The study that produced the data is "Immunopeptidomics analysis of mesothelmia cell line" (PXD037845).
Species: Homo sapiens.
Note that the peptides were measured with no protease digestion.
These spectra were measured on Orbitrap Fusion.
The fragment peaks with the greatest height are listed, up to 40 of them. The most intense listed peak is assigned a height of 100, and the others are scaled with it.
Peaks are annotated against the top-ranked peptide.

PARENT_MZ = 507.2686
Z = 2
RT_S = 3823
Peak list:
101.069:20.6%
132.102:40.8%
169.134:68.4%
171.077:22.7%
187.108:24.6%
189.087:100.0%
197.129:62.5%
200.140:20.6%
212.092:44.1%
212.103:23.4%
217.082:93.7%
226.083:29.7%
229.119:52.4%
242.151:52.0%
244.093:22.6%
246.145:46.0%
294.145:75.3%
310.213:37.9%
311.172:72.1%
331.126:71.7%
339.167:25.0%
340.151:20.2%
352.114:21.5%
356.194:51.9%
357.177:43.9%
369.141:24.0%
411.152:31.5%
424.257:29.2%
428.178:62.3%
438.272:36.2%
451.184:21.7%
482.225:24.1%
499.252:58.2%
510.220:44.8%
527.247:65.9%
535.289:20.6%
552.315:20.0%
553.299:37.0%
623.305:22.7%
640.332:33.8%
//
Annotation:
* 132.102 = y1+ +I
* 246.145 = y2+ +N
* 217.082 = b2+ +SE
* 331.126 = b3+ +N
* 428.178 = b4+ +P
* 527.247 = b5+ +V
* 640.332 = b6+ +L
* 229.119 = y2-NH3+
* 356.194 = y3-H2O+
* 357.177 = y3-NH3+
* 411.152 = b4-NH3+
* 510.220 = b5-NH3+
* 623.305 = b6-NH3+
* 189.087 = a2+
* 499.252 = a5+
* 169.134 = internal PV-CO
* 197.129 = internal PV
* 212.103 = internal NP
* 226.083 = internal EN-H2O
* 242.151 = internal LQ
* 244.093 = internal EN
* 310.213 = internal PVL
* 311.172 = internal NPV
* 424.257 = internal NPVL
* 438.272 = internal PVLQ
* 552.315 = internal PVLQN
What it could be:
* SENPVLQNI: 0.99
Molecular formula: C43H72N12O16
Theoretical neutral mass: 1012.5189 Da
Precursor error: +3.7 ppm
Matched intensity: 76%
Protein's organism: Homo sapiens